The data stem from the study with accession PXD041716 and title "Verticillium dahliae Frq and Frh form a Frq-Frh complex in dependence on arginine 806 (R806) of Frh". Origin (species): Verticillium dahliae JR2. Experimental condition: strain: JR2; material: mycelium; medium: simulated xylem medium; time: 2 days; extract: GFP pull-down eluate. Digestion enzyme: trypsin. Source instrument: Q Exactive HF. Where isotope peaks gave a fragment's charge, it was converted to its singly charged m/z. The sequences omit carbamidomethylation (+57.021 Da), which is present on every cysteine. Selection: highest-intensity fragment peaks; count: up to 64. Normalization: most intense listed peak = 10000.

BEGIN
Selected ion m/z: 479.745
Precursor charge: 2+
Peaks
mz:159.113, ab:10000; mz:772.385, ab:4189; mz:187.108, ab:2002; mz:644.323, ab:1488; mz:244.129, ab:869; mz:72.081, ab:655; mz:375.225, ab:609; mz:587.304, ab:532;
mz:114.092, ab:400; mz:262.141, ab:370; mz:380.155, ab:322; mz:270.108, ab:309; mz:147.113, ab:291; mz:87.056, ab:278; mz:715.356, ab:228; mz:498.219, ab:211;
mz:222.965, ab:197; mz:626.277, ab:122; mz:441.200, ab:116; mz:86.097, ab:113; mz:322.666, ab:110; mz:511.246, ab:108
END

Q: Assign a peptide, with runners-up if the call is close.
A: SVGAGPDLDK
Posterior probability: 99%
Other candidates: none

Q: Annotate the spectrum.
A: 147.11: y1 +K; 262.14: y2 +D; 375.23: y3 +L; 587.30: y5 +PD; 644.32: y6 +G; 322.67: y6^2; 715.36: y7 +A; 772.39: y8 +G; 187.11: b2 +SV; 244.13: b3 +G; 159.11: a2; 270.11: int. GPD; 441.20: int. PDLD; 72.08: Imm-V; 86.10: Imm-L/I